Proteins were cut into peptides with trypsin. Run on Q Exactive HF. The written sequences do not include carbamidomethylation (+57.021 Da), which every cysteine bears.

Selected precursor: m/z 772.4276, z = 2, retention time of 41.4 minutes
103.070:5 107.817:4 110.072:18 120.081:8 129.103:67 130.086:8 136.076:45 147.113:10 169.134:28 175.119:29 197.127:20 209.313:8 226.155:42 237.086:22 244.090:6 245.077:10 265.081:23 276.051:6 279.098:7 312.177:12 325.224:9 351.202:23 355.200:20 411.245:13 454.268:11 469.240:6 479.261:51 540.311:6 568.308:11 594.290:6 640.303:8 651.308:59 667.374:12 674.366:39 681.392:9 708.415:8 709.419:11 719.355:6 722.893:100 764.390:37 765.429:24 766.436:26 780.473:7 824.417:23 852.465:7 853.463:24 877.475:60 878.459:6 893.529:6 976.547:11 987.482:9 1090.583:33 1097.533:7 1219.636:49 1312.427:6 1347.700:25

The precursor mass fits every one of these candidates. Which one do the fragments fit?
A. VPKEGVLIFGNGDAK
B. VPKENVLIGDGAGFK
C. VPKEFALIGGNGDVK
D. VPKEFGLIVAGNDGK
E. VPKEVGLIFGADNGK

B (VPKENVLIGDGAGFK). Matching b and y ions: 8 for A, 19 for B, 8 for C, 8 for D and 8 for E.

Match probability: 0.99
Fragment annotation: y14++ = 722.893, y1-H2O = 129.103, y9 = 877.475, y7 = 651.308, y5 = 479.261, y12 = 1219.636, int(PK) = 226.155, y13++ = 674.366, y8 = 764.390, y11 = 1090.583, a2 = 169.134, y3 = 351.202, int(PKE) = 355.200, b2 = 197.127, b6 = 667.374, b4 = 454.268, y10 = 976.547, b5 = 568.308, y1 = 147.113, b3 = 325.224, int(PKENVL) = 681.392, imm F = 120.081, y1-NH3 = 130.086, b7 = 780.473, int(PKEN) = 469.240, y6 = 594.290, a5 = 540.311, b8 = 893.529